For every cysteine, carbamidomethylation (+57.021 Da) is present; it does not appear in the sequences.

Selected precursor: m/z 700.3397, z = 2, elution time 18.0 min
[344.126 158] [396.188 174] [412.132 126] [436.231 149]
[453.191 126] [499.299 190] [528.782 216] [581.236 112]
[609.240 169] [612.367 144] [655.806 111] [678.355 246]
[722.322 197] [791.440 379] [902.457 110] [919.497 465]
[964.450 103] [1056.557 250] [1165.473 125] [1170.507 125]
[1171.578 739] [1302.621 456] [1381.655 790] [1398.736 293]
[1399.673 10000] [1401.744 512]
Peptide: PMDHGAIEIFNR - 0.99
Formula: C61H94N18O18S; Theoretical neutral mass: 1398.6714 Da; Explained intensity: 83%; Cleavages seen: 7 of 11; Protein: Alpha-glucan phosphorylase (Amuc_0235, B2UMC9); Location: 395-406; Organism: Akkermansia muciniphila; Precursor neutral mass: 1398.665 Da; Order not shown by the fragments: G5-A6, E8-I9, F10-R12
Ions assigned:
- 344.126: b3
- 436.231: y3
- 528.782: y9^2
- 609.240: b6
- 678.355: y5
- 722.322: b7
- 791.440: y6
- 902.457: y8-NH3
- 919.497: y8
- 964.450: b9
- 1056.557: y9
- 1171.578: y10
- 1302.621: y11
- 1399.673: precursor

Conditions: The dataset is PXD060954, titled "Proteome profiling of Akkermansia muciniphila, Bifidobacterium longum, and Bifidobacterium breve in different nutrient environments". This sample is of Akkermansia muciniphila ATCC BAA-835 origin. Cell pellets lysed in 8 M urea, reduced, FASP alkylation and trypsin digestion, C18 ZipTip desalting; nanoElute C18 (25 cm Aurora) separation on a timsTOF Pro in positive DDA-PASEF mode; spectral counting (NSAF) quantification. The protease used was trypsin. Data were collected on timsTOF Pro.